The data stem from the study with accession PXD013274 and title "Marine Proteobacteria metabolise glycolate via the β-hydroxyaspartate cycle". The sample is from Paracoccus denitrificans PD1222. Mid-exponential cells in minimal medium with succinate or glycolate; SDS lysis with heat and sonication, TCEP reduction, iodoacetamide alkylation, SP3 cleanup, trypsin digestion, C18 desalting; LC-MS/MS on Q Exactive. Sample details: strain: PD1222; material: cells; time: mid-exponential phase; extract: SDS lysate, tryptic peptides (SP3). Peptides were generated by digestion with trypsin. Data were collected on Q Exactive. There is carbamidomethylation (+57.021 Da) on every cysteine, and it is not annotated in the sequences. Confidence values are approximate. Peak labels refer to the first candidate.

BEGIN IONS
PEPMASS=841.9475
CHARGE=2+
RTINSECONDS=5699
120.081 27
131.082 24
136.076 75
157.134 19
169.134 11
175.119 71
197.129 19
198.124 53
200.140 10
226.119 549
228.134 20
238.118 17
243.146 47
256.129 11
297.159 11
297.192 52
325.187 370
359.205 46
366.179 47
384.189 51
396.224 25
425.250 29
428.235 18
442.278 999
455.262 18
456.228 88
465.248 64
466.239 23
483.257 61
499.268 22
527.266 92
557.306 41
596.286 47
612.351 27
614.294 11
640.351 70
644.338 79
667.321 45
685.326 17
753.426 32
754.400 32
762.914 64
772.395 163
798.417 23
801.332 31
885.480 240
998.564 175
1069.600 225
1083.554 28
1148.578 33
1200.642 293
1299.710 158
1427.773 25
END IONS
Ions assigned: 175.12: y1 +R, 442.28: y4 +PGL, 557.31: y5 +D, 644.34: y6 +S, 772.40: y7 +Q, 885.48: y8 +L, 998.56: y9 +L, 1069.60: y10 +A, 1200.64: y11 +M, 1299.71: y12 +V, 1427.77: y13 +Q, 762.91: y14++ +P, 256.13: b3 +SAP, 384.19: b4 +Q, 483.26: b5 +V, 614.29: b6 +M, 798.42: b8 +AL, 425.25: y4-NH3, 754.40: y14-NH3++, 238.12: b3-H2O, 366.18: b4-H2O, 465.25: b5-H2O, 596.29: b6-H2O, 667.32: b7-H2O, 131.08: a2, 228.13: a3, 455.26: a5, 198.12: PQ-CO internal, 226.12: PQ internal, 325.19: PQV internal, 396.22: APQV internal, 456.23: PQVM internal, 527.27: PQVMA internal, 640.35: PQVMAL internal
First choice: SAPQVMALLQSDPGLR (confident, 99%)
Modified residues: none; Elemental formula: C72H123N21O23S; Theoretical neutral mass: 1681.8821 Da; Explained intensity: 89%; Bond coverage: 12 of 15; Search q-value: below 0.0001; Protein: DSBA oxidoreductase (Pden_3792, A1B8L4); Location: 70-85; Species: Paracoccus denitrificans; Observed mass: 1681.880 Da; Order not fixed by the main ion series: S1-A2, P13-L15